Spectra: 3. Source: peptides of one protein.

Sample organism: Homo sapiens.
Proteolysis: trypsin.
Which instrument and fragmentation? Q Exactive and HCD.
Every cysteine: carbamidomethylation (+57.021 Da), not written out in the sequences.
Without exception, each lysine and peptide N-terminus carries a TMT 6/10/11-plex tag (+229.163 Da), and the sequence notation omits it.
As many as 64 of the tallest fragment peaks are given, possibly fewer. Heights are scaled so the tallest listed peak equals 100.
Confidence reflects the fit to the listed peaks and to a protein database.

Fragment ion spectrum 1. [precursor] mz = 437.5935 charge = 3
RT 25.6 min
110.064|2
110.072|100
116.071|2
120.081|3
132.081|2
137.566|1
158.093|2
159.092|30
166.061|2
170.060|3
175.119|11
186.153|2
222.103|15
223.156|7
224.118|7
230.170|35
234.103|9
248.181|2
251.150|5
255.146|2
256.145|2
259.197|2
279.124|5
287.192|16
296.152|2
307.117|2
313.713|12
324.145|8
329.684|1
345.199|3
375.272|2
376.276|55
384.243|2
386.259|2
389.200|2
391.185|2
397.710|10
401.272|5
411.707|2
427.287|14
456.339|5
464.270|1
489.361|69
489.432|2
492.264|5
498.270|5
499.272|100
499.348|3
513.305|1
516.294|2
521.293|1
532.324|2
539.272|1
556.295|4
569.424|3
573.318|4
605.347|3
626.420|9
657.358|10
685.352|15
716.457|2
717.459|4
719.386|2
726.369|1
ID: GPDWHLK
Confidence in the match: high
Not ruled out: -
Annotation:
mz,ion
110.072,imm. H
159.092,imm. W
223.156,internal HL-CO
230.170,tag ion
251.150,internal HL
259.197,a1
287.192,b1
296.152,internal WH-CO
313.713,y3^2
324.145,internal WH
376.276,y1
384.243,b2
411.707,b5^2
464.270,y5^2
489.361,y2
499.272,b3
626.420,y3
657.358,a4
685.352,b4

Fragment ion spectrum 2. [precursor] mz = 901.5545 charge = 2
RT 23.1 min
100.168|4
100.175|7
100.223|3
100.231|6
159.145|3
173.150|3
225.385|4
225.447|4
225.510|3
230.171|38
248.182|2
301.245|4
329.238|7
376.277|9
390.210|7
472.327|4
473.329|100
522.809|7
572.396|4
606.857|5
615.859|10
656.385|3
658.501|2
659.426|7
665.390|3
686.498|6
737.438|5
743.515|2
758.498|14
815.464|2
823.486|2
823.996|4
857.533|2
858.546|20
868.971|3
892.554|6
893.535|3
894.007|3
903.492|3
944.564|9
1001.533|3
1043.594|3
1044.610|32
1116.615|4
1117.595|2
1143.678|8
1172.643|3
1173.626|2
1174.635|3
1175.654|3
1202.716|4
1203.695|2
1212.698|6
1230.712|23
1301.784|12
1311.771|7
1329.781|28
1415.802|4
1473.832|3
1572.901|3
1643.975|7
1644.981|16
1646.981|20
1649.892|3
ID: VKGDADVSVPK
Confidence in the match: high
Not ruled out: -
Annotation:
mz,ion
230.171,tag ion
301.245,a1
329.238,b1
376.277,y1
473.329,y2
522.809,b6^2
572.396,y3
606.857,b8-H2O^2
615.859,b8^2
656.385,b9-H2O^2
658.501,a2
659.426,y4
665.390,b9^2
686.498,b2
737.438,y10^2
743.515,b3
758.498,y5
858.546,b4
892.554,p-H2O^2
944.564,y7
1044.610,b6
1116.615,y9
1143.678,b7
1202.716,a8
1212.698,b8-H2O
1230.712,b8
1301.784,a9
1311.771,b9-H2O
1329.781,b9

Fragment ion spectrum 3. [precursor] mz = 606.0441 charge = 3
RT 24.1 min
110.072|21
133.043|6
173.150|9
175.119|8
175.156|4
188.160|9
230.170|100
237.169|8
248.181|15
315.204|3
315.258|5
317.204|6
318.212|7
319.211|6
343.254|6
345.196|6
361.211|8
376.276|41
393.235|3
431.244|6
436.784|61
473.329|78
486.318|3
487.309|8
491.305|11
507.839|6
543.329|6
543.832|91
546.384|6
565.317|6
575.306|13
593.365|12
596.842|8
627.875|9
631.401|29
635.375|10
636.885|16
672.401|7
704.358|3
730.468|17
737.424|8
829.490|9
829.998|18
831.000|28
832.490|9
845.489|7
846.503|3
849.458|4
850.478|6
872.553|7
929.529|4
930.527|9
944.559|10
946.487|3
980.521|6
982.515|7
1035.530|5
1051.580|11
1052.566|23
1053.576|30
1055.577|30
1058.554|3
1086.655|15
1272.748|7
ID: IKGDVDVSAPK
Confidence in the match: high
Not ruled out: -
Annotation:
mz,ion
230.170,tag ion
237.169,y2^2
315.258,a1
343.254,b1
376.276,y1
436.784,b4^2
473.329,y2
486.318,b5^2
543.832,b6^2
593.365,b7^2
627.875,b8-H2O^2
631.401,y4
636.885,b8^2
672.401,b9^2
730.468,y5
845.489,y6
872.553,b4
944.559,y7
1086.655,b6
1272.748,b8

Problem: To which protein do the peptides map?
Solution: Neuroblast differentiation-associated protein AHNAK (AHNAK, Q09666).